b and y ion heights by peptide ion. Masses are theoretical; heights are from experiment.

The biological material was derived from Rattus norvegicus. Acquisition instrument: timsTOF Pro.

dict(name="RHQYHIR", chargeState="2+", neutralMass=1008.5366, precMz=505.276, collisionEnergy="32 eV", mzs=[288.203,294.167,422.226,425.262,585.289,588.325,716.384,722.348,835.432,853.443], intensities=[333,263,617,237,899,485,999,415,391,427], ion=["y2","b2","b3","y3","b4","y4","y5","b5","b6","y6"])

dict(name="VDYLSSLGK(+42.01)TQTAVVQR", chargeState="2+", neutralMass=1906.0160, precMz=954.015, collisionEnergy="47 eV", mzs=[303.178,378.166,491.250,501.314,572.352,578.282,665.314,673.399,778.398,801.458,835.420,902.505,1005.525,1072.611,1106.573,1129.632,1242.716,1329.749,1416.781], intensities=[776,670,680,500,436,244,510,351,648,574,117,999,489,457,298,436,266,213,627], ion=["y2","b3","b4","y4","y5","b5","b6","y6","b7","y7","b8","y8","b9","y9","b10","y10","y11","y12","y13"])

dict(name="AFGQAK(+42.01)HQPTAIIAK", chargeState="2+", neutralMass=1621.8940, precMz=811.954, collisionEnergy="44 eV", mzs=[218.150,219.113,276.134,331.234,404.193,444.318,475.230,515.355,616.403,645.336,713.456,782.394,841.514,910.453,978.573,1007.506,1108.553,1148.679,1179.591,1219.716,1292.675,1347.774,1404.796,1405.759,1476.796], intensities=[478,115,84,431,512,246,309,118,140,397,999,490,455,772,605,51,177,207,262,196,213,27,50,103,48], ion=["y2","b2","b3","y3","b4","y4","b5","y5","y6","b6","y7","b7","y8","b8","y9","b9","b10","y10","b11","y11","b12","y12","y13","b13","b14"])

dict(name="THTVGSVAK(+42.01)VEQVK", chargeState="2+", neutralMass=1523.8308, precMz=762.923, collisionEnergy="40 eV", mzs=[239.114,246.181,340.162,439.230,503.282,583.283,602.351,753.389,772.456,843.493,923.495,942.562,1022.563,1029.594,1086.615,1185.684,1286.731], intensities=[589,455,442,999,544,743,64,275,500,320,493,397,250,333,282,500,166], ion=["b2","y2","b3","b4","y4","b6","y5","b8","y6","y7","b9","y8","b10","y9","y10","y11","y12"])

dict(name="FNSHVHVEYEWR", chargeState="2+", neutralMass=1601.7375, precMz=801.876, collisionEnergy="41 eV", mzs=[361.198,486.210,585.278,653.304,722.337,782.347,821.405,881.415,1018.474,1113.511,1254.601], intensities=[999,327,577,586,500,221,903,115,183,451,192], ion=["y2","b4","b5","y4","b6","y5","b7","y6","y7","b9","y9"])

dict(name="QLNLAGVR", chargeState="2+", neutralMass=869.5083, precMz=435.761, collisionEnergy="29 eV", mzs=[331.209,356.193,402.246,515.330,540.314,597.336,629.373,742.457], intensities=[383,331,999,560,238,271,994,541], ion=["y3","b3","y4","y5","b5","b6","y6","y7"])

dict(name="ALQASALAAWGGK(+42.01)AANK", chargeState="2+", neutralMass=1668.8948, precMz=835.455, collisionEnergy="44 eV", mzs=[261.156,313.187,332.193,384.224,403.230,471.256,542.293,573.336,630.357,655.377,687.378,726.414,797.452,873.458,944.495,983.531,1015.532,1040.552,1128.616,1199.653,1267.679,1286.685,1357.722,1485.781], intensities=[392,285,211,322,226,248,248,204,592,621,843,326,252,877,392,96,999,118,440,259,248,366,196,141], ion=["y2","b3","y3","b4","y4","b5","b6","y5","y6","b7","y7","b8","b9","y8","y9","b10","y10","b11","y11","y12","b13","y13","y14","y15"])

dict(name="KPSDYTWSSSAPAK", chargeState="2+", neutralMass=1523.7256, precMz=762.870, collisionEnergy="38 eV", mzs=[315.203,560.304,591.277,647.336,934.463,1052.468,1139.500,1210.537,1299.585,1396.638], intensities=[671,423,999,292,262,379,204,66,233,569], ion=["y3","y6","b5","y7","y9","b9","b10","b11","y12","y13"])

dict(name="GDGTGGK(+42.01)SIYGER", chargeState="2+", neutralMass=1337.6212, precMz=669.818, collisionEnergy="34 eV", mzs=[230.077,304.162,331.125,361.183,388.146,445.168,524.246,615.273,637.330,702.305,724.362,815.389,894.468,951.489,978.453,1008.511,1109.559,1164.517,1166.580,1281.607], intensities=[259,259,351,430,310,112,999,225,488,31,910,324,399,320,389,436,150,164,170,177], ion=["b3","y2","b4","y3","b5","b6","y4","b7","y5","b8","y6","b9","y7","y8","b10","y9","y10","b12","y11","y12"])

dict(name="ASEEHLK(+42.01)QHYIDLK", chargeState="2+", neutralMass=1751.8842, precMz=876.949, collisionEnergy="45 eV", mzs=[260.197,375.224,417.162,488.308,554.221,651.371,667.305,788.430,837.410,916.489,965.469,1086.594,1102.528,1199.678,1265.591,1336.737,1378.675,1493.702], intensities=[349,803,204,493,719,374,999,276,421,247,340,310,106,42,259,42,42,106], ion=["y2","y3","b4","y4","b5","y5","b6","y6","b7","y7","b8","y8","b9","y9","b10","y10","b11","b12"])

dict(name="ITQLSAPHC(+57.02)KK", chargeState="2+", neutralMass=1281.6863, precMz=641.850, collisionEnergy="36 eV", mzs=[275.208,343.198,435.238,456.282,543.314,572.297,669.350,740.387,827.419,848.462,940.503,1008.493,1068.562,1169.609], intensities=[343,544,306,522,149,410,999,611,768,373,529,75,455,470], ion=["y2","b3","y3","b4","b5","y4","y5","y6","y7","b8","y8","b9","y9","y10"])

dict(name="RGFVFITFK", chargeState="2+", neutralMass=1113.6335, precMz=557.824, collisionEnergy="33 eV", mzs=[294.181,395.229,460.267,607.335,720.419,754.450,821.467,968.535], intensities=[961,434,287,999,426,240,468,400], ion=["y2","y3","b4","b5","b6","y6","b7","b8"])